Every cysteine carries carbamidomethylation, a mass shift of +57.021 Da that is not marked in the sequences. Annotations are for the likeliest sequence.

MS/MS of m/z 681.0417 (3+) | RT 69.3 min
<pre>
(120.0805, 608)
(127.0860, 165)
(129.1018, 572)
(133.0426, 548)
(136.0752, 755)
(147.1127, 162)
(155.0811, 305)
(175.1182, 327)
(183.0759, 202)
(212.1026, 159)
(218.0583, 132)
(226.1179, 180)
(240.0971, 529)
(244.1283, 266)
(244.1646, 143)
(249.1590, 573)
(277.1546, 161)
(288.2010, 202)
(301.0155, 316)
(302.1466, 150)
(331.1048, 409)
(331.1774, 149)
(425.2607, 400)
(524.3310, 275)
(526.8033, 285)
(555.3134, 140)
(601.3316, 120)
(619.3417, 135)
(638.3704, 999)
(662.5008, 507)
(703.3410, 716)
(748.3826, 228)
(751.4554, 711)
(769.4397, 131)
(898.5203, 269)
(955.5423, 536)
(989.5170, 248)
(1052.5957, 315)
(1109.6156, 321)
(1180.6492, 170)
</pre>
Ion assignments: {"175.1182": "y1 +R", "288.2010": "y2 +L", "425.2607": "y3 +H", "524.3310": "y4 +V", "638.3704": "y5 +N", "751.4554": "y6 +I", "898.5203": "y7 +F", "955.5423": "y8 +G", "1052.5957": "y9 +P", "526.8033": "y9²⁺", "1109.6156": "y10 +G", "555.3134": "y10²⁺", "1180.6492": "y11 +A", "277.1546": "b2 +YI", "619.3417": "b5 +DKV", "748.3826": "b6 +E", "989.5170": "b9 +IAG", "601.3316": "b5-H2O", "249.1590": "a2", "127.0860": "GP-CO internal", "155.0811": "GP internal", "212.1026": "GPG internal", "226.1179": "AGP internal", "244.1283": "DK internal", "302.1466": "PGF internal", "120.0805": "imm F", "136.0752": "imm Y"}
Match: YIDKVEIAGPGFINVHLR
P(correct): 99%
Not ruled out: nothing close
Monoisotopic mass: 2040.1156 Da; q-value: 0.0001; Taxon: Mus musculus

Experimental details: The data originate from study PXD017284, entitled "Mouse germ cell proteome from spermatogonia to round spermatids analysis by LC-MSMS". The analysed material came from Mus musculus. Conditions of this sample: material: male germ cells; fraction: fraction 5. Digestion was done with trypsin. Instrument: Q Exactive HF (fragmentation by HCD).